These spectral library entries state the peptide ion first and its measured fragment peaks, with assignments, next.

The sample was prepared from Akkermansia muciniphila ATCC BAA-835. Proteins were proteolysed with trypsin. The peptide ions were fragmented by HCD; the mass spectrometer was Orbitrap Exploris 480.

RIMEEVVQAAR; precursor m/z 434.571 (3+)
101.071 / 13 <Imm-Q>
102.055 / 12 <Imm-E>
104.053 / 7 <Imm-M>
106.048 / 4
110.071 / 12
113.071 / 12
120.081 / 5
129.102 / 11
130.086 / 3
136.075 / 21
141.102 / 5
143.118 / 20
147.113 / 4
155.081 / 4
158.092 / 5 <y1-NH3>
161.074 / 6
163.070 / 4
169.097 / 6
169.133 / 12
171.113 / 16
173.128 / 7
175.119 / 24 <y1>
181.097 / 4
187.144 / 15
189.069 / 3
197.129 / 10
199.108 / 4
201.123 / 3
203.122 / 3
207.113 / 7
214.124 / 5
215.140 / 4
228.134 / 5
229.130 / 4 <y2-NH3>
242.152 / 6
246.156 / 9 <y2>
254.150 / 8
270.192 / 3 <b2>
272.164 / 5
282.145 / 5
283.686 / 6
300.167 / 3 <y3-NH3>
313.721 / 15
317.193 / 31 <y3>
318.202 / 33
323.208 / 6
331.208 / 6
354.150 / 4
367.731 / 14
372.166 / 8
385.257 / 9
387.271 / 9
401.233 / 9 <b3>
425.768 / 4
427.242 / 7 <y4-H2O>
428.224 / 19 <y4-NH3>
445.251 / 82 <y4>
446.246 / 18
447.239 / 10
469.312 / 4
473.765 / 5
485.739 / 4
486.238 / 8
494.204 / 3
498.341 / 23
502.278 / 4 <a4>
516.316 / 11
529.380 / 3
530.275 / 27 <b4>
544.320 / 53 <y5>
545.316 / 17
546.306 / 11
551.796 / 5
566.366 / 23
587.351 / 18
587.823 / 7
595.320 / 11
602.315 / 8
626.435 / 28
631.321 / 18 <a5>
632.315 / 4
635.396 / 10
641.271 / 6
642.293 / 4 <b5-NH3>
643.392 / 7 <y6>
659.318 / 100 <b5>
677.345 / 10
679.345 / 13
730.391 / 17 <a6>
734.455 / 22
758.386 / 63 <b6>
829.463 / 6 <a7>
857.447 / 7 <b7>
859.429 / 5
860.435 / 13
861.433 / 14
930.571 / 5
971.469 / 5
988.488 / 6
989.496 / 11
Chance of being right: 99%

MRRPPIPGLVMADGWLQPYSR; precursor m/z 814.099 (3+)
101.071 / 7 <Imm-Q>
102.055 / 6
104.053 / 10 <Imm-M>
110.071 / 12
120.081 / 13
129.102 / 28
136.076 / 24 <Imm-Y>
147.113 / 7
159.091 / 11 <Imm-W>
173.129 / 9
175.119 / 17 <y1>
187.107 / 29
201.124 / 6
215.103 / 17
271.143 / 13
279.099 / 7
362.227 / 9
376.225 / 7 <b6^2>
378.167 / 6
444.251 / 9 <b3>
493.191 / 10
495.809 / 7
501.291 / 8 <b9-NH3^2>
505.241 / 12 <y4-NH3>
509.806 / 6 <b9^2>
522.267 / 23 <y4>
545.337 / 7
559.341 / 11 <b10^2>
600.380 / 6
624.861 / 8 <b11^2>
646.375 / 6
650.326 / 13 <y5>
660.379 / 6 <b12^2>
669.871 / 7
699.420 / 12
717.889 / 100 <b13^2>
727.385 / 8
734.412 / 15 <b6-NH3>
746.396 / 10 <b14^2>
746.908 / 8
763.409 / 15 <y6>
786.455 / 6
795.424 / 7
805.423 / 7
808.094 / 12 <precursor-H2O^3>
808.428 / 20 <precursor-NH3^3>
809.079 / 12
825.452 / 7
839.444 / 10 <b15^2>
873.480 / 12
881.977 / 32
888.500 / 6 <b8-NH3>
889.464 / 6
895.974 / 10 <b16^2>
896.490 / 9
899.960 / 10
900.456 / 17
903.813 / 5
904.134 / 9
904.797 / 8
919.484 / 10
925.493 / 31
934.457 / 6
939.513 / 6
942.493 / 5
946.529 / 7
956.502 / 7
960.009 / 24 <b17^2>
975.030 / 12
975.519 / 14
999.024 / 8 <y18^2>
999.521 / 14 <b18-H2O^2>
1001.558 / 8 <b9-NH3>
1006.510 / 60 <y8>
1018.202 / 5
1018.528 / 13
1018.839 / 11
1020.049 / 6
1032.547 / 14
1047.206 / 6
1047.536 / 27
1048.158 / 21
1055.541 / 9
1056.563 / 7
1077.082 / 8 <y19^2>
1077.555 / 6
1100.627 / 6 <b10-NH3>
1114.073 / 16
1121.541 / 16 <y9>
1130.618 / 11
1133.591 / 8 <b20^2>
1142.609 / 6
1143.586 / 9
1192.582 / 17 <y10>
1201.660 / 10
1258.646 / 10
1323.615 / 13 <y11>
1324.635 / 8
1357.698 / 12
1453.768 / 7
Chance of being right: 99%

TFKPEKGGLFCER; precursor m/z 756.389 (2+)
126.165 / 1
126.178 / 3
126.289 / 1
129.102 / 66
175.119 / 4 <y1>
221.128 / 14 <a2>
227.102 / 2 <PE internal>
249.123 / 4 <b2>
276.171 / 5 <FK internal>
355.197 / 5 <KPE internal>
377.219 / 3 <b3>
454.229 / 2
454.724 / 3
455.231 / 3 <y8^2>
463.234 / 5
474.272 / 1 <b4>
554.239 / 1 <y4>
568.282 / 18 <y10^2>
603.313 / 2 <b5>
623.325 / 2 <y11-H2O^2>
623.817 / 3 <y11-NH3^2>
632.329 / 30 <y11^2>
694.845 / 1
703.353 / 1
703.853 / 1
705.863 / 2 <y12^2>
724.349 / 3 <y6>
725.860 / 2
726.356 / 2
728.423 / 4
731.415 / 2 <b6>
734.372 / 3
734.868 / 3
737.864 / 1
738.359 / 4
746.869 / 15
747.368 / 27
781.365 / 15 <y7>
909.461 / 10 <y8>
961.451 / 1
1038.504 / 6 <y9>
1083.511 / 2
1117.544 / 1 <y10-H2O>
1118.532 / 3 <y10-NH3>
1135.317 / 2
1135.555 / 100 <y10>
1263.653 / 4 <y11>
1337.661 / 1 <b12>
Chance of being right: 99%

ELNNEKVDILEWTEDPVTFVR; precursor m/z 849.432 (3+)
101.071 / 3
102.055 / 7 <a1>
110.071 / 4
120.081 / 8 <Imm-F>
129.102 / 18
130.065 / 23
132.081 / 3
136.076 / 4
159.092 / 58 <Imm-W>
169.133 / 4 <PV-CO internal>
175.119 / 11 <y1>
197.128 / 5 <PV internal>
199.181 / 3
200.140 / 4 <LN-CO internal>
201.124 / 3 <VT internal>
215.139 / 11 <a2>
228.134 / 2 <LN internal>
231.097 / 4 <TE internal>
243.135 / 9 <b2>
260.140 / 3 <WT-CO internal>
274.188 / 4 <y2>
288.135 / 7 <WT internal>
298.119 / 2 <EW-H2O internal>
316.130 / 2 <EW internal>
339.167 / 2 <b3-H2O>
346.125 / 5 <TED internal>
359.716 / 8 <y6^2>
399.167 / 5
421.256 / 7 <y3>
456.282 / 3 <KVDI internal>
471.236 / 3
472.234 / 3
522.305 / 14 <y4>
528.269 / 3 <b9^2>
532.203 / 5 <WTED internal>
569.364 / 3
574.828 / 3
582.252 / 6 <b5-H2O>
583.246 / 3
585.314 / 3
600.258 / 5 <b5>
616.308 / 3 <y10-H2O^2>
617.293 / 3
621.377 / 4 <y5>
649.334 / 3 <b11^2>
698.410 / 7
699.394 / 3
700.326 / 3
701.393 / 2 <y6-NH3>
718.424 / 100 <y6>
728.369 / 4
742.375 / 3 <b12^2>
793.397 / 3
801.423 / 3
809.418 / 5 <b7-H2O>
810.408 / 4
813.410 / 4
816.441 / 3
827.432 / 8 <b7>
828.423 / 4
832.419 / 3
833.452 / 38 <y7>
835.468 / 5
840.471 / 3
840.968 / 4
843.437 / 3
843.758 / 3 <precursor-NH3^3>
858.424 / 4
859.440 / 2
909.474 / 3
924.443 / 7 <b8-H2O>
925.433 / 5 <b8-NH3>
926.470 / 3
940.493 / 3
940.979 / 4
941.473 / 6
942.455 / 16 <b8>
944.485 / 6 <y8-H2O>
947.491 / 2
956.468 / 4
962.493 / 45 <y8>
1020.508 / 3
1027.524 / 3
1037.526 / 8 <b9-H2O>
1045.542 / 3
1055.538 / 23 <b9>
1063.542 / 44 <y9>
1064.846 / 2
1145.582 / 4
1150.601 / 4 <b10-H2O>
1168.621 / 10 <b10>
1184.580 / 4
1231.586 / 4
1232.628 / 3
1249.620 / 19 <y10>
1279.655 / 5 <b11-H2O>
1297.659 / 23 <b11>
1360.672 / 3
1378.664 / 6 <y11>
1438.734 / 3
Chance of being right: 99%